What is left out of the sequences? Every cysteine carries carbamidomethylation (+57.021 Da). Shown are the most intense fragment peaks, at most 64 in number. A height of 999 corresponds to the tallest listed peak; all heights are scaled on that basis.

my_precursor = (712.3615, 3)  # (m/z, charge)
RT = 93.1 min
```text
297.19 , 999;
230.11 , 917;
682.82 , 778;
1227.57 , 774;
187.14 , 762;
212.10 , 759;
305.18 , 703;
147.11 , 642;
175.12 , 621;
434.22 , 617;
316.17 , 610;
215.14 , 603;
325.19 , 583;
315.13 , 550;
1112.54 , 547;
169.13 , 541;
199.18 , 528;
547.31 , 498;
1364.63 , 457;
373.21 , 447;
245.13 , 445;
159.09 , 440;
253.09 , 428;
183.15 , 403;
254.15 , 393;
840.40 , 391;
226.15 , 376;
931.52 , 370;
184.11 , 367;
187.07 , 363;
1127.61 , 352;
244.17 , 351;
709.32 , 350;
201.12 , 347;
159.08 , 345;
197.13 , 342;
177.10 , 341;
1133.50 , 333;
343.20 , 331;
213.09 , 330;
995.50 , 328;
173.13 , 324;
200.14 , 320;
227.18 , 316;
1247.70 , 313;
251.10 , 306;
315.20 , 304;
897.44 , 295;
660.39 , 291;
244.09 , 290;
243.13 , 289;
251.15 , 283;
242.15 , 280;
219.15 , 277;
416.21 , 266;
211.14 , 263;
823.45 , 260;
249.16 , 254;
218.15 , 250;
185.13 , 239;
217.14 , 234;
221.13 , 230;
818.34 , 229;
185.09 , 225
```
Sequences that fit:
  AGTLIMALHDSSDYLLESAK: 99%
Modifications: none
Theoretical neutral mass: 2134.0616 Da
Intensity explained: 41%
Backbone bonds with an ion: 13 of 19
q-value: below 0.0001
Species: Homo sapiens
Observed mass: 2134.063 Da
Residues whose order the peaks leave open: A1-T3, M6-L8, S11-D13
Peak labels:
- 147.11: y1
- 200.14: y2-H2O
- 201.12: y2-NH3
- 212.10: b3-H2O
- 218.15: y2
- 230.11: b3
- 305.18: y3
- 315.20: a4
- 316.17: IMA internal
- 325.19: b4-H2O
- 343.20: b4
- 416.21: y4-H2O
- 434.22: y4
- 547.31: y5
- 660.39: y6
- 682.82: y12++
- 823.45: y7
- 840.40: y15++
- 995.50: y18-NH3++
- 1112.54: y10
- 1227.57: y11
- 1364.63: y12

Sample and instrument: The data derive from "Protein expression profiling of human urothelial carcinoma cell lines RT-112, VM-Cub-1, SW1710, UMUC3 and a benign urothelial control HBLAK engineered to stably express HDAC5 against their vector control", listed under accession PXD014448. The origin of the sample is Homo sapiens. Cells lysed in urea/thiourea/CHAPS buffer, proteins stacked in acrylamide gel, in-gel trypsin digestion; label-free LC-MS on Ultimate 3000 RSLC with 2 h gradient and Q Exactive Plus, data-dependent top10; MaxQuant LFQ. Recorded for this sample: strain: VM-CUB-1; material: cultured cells; genotype: empty vector control; health: urothelial carcinoma; medium: DMEM GlutaMAX with 10% fetal calf serum. enzyme=trypsin. Peptides were fragmented with HCD.